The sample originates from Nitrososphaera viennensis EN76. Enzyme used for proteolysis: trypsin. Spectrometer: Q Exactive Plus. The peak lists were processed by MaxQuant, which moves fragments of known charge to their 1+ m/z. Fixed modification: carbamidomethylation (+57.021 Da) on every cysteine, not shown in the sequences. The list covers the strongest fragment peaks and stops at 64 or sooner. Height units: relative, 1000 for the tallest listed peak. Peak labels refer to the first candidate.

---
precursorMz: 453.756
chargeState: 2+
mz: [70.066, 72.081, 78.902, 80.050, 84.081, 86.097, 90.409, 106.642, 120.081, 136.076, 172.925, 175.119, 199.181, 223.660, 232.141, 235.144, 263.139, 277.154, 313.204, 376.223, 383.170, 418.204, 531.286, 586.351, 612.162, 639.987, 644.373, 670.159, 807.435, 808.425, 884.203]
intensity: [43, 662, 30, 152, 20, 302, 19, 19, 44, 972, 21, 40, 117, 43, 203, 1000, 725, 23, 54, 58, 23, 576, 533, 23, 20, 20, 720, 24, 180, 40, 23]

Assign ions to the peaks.
175.119 -> y1+, 232.141 -> y2+, 418.204 -> y4+, 531.286 -> y5+, 644.373 -> y6+, 807.435 -> y7+, 263.139 -> b2+, 376.223 -> b3+, 235.144 -> a2+, 277.154 -> internal YL, 72.081 -> imm. V, 86.097 -> imm. L/I, 136.076 -> imm. Y

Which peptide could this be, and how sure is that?
VYLIGEGR
Probability: 99%

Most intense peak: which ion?
m/z 235.144 is identified as a2+, representing the first 2 residues (VY), charge 1+, minus CO.

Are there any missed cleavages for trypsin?
No.